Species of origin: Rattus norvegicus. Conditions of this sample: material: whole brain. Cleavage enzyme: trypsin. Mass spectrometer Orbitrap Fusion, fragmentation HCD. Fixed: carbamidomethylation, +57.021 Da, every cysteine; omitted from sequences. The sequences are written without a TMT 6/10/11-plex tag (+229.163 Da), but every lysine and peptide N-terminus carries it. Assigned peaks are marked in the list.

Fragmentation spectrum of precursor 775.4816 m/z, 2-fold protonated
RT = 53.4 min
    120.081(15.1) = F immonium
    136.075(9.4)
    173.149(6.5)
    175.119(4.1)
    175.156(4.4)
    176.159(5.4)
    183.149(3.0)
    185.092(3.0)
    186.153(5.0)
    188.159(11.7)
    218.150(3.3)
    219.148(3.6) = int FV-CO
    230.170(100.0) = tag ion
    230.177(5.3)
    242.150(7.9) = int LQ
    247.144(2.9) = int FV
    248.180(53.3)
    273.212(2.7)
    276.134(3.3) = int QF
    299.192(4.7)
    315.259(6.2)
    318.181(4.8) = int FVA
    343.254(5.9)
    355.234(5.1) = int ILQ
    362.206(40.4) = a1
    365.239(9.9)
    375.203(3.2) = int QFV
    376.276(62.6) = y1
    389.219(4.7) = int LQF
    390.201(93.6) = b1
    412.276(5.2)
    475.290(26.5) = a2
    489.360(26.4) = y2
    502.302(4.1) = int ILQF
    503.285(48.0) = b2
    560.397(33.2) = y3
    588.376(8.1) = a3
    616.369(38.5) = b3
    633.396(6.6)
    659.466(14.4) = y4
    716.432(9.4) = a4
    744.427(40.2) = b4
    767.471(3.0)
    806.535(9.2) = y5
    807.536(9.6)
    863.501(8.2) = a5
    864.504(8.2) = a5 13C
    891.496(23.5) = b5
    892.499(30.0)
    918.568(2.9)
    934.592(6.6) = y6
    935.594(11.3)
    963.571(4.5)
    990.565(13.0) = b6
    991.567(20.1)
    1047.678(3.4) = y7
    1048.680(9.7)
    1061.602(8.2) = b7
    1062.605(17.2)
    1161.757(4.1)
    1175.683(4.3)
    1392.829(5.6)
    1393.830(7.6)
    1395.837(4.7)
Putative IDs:
1. CILQFVAIK: 0.99
PTMs: only the fixed ones | Theoretical neutral mass: 1548.9468 Da | Mass error: +1.2 ppm | Share of listed intensity explained: 70% | Cleavages seen: 8 of 8 | Protein match: ADP-ribose pyrophosphatase, mitochondrial (Nudt9, Q5XIG0) | Residues: 195-203 | Organism: Rattus norvegicus | Order taken from the database: none